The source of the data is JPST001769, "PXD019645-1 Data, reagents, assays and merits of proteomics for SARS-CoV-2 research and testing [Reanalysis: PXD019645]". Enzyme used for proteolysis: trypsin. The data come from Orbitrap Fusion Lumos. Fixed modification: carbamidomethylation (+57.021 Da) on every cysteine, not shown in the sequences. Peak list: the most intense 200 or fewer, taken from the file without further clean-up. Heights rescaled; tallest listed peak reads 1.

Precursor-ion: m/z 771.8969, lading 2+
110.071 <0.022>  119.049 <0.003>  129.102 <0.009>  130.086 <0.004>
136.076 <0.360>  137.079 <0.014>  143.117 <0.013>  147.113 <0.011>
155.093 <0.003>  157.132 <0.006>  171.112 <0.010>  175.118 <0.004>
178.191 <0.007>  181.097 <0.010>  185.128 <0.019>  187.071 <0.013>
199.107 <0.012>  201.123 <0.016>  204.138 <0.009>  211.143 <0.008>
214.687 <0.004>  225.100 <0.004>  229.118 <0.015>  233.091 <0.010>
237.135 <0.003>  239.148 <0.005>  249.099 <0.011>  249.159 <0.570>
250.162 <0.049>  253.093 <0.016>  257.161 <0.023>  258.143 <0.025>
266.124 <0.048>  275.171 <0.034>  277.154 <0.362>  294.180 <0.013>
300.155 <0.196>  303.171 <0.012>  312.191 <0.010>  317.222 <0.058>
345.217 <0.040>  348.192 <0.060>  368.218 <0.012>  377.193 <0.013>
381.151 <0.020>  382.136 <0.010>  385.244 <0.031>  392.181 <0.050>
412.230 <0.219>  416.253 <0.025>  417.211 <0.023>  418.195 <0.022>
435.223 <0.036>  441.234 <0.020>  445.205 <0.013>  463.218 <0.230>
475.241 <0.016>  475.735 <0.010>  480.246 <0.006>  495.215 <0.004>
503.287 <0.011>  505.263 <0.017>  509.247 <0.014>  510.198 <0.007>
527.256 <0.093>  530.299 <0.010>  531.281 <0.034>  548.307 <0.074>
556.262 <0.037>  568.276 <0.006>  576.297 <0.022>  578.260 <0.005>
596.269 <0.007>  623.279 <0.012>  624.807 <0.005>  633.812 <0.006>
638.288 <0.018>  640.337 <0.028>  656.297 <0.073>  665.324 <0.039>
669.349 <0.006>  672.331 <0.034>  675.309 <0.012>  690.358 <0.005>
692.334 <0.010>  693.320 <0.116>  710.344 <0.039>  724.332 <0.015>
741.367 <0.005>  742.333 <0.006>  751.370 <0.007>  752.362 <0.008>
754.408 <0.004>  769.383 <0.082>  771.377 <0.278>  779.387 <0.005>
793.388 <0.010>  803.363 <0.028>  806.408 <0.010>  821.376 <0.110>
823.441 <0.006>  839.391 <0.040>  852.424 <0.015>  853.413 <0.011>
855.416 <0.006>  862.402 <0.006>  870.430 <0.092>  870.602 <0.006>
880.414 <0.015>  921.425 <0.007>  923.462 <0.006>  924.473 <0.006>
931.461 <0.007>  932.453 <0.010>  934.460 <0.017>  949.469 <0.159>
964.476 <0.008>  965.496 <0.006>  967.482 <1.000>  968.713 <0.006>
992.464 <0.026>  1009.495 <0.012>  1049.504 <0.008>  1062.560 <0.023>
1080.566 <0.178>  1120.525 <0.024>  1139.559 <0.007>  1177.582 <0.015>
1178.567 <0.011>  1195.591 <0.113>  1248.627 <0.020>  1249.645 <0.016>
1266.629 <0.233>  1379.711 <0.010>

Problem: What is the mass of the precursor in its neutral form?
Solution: Using (m/z − 1.00728) × 2, the mass is 1541.779 Da.

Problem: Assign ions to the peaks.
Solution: 110.07 immonium H | 129.10 y1-H2O | 130.09 y1-NH3 | 136.08 immonium Y | 137.08 immonium Y isotope | 147.11 y1 | 157.13 int. LA-CO | 171.11 int. PT-CO | 181.10 int. PT-H2O | 185.13 int. LA | 187.07 int. AD | 199.11 int. PT | 201.12 int. DL-CO | 211.14 int. LP | 225.10 int. DH-CO | 229.12 int. DL | 249.16 a2 | 250.16 a2 isotope | 253.09 int. DH | 257.16 y2-H2O | 258.14 y2-NH3 | 266.12 int. HQ | 275.17 y2 | 277.15 b2 | 294.18 int. LPT-H2O | 300.16 int. LAD | 312.19 int. LPT | 348.19 b3 | 381.15 int. DHQ | 382.14 int. EDH | 412.23 y3 | 435.22 a4 | 441.23 int. PTLE | 445.21 b4-H2O | 463.22 b4 | 475.24 y8-H2O++ | 475.74 y8-NH3++ | 495.22 int. LEDH | 509.25 y4-H2O | 527.26 y4 | 548.31 a5 | 556.26 int. PTLED | 576.30 b5 | 638.29 y5-H2O | 656.30 y5 | 690.36 y12++ | 693.32 int. PTLEDH | 751.37 y6-H2O | 752.36 y6-NH3 | 769.38 y6 | 852.42 y7-H2O | 870.43 y7 | 949.47 y8-H2O | 967.48 y8 | 1062.56 y9-H2O | 1080.57 y9 | 1177.58 y10-H2O | 1178.57 y10-NH3 | 1195.59 y10 | 1248.63 y11-H2O | 1266.63 y11 | 1379.71 y12

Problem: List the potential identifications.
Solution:
- YLADLPTLEDHQK (99%)

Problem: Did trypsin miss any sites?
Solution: No missed cleavages.